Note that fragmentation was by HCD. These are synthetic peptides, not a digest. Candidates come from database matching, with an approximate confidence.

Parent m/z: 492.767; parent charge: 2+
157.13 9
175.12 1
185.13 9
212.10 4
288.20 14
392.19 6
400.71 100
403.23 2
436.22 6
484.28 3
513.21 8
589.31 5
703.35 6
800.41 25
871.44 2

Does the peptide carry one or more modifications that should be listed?
No modification to report.

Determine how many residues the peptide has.
Number of residues: 8.

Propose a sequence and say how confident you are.
1. IAPNWDIR [99%]

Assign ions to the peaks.
157.13 = a2, 175.12 = y1, 185.13 = b2, 212.10 = internal PN, 288.20 = y2, 392.19 = y6-17(2+), 400.71 = y6(2+), 403.23 = y3, 436.22 = y7(2+), 513.21 = internal PNWD, 589.31 = y4, 703.35 = y5, 800.41 = y6, 871.44 = y7

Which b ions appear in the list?
b2.

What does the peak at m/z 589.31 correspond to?
The signal at m/z 589.31 corresponds to y4, namely the last 4 residues (WDIR), charge 1+.

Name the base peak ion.
m/z 400.71 represents y6(2+), namely the last 6 residues (PNWDIR), charge 2+.

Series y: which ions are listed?
y1, y2, y3, y4, y5, y6 and y7.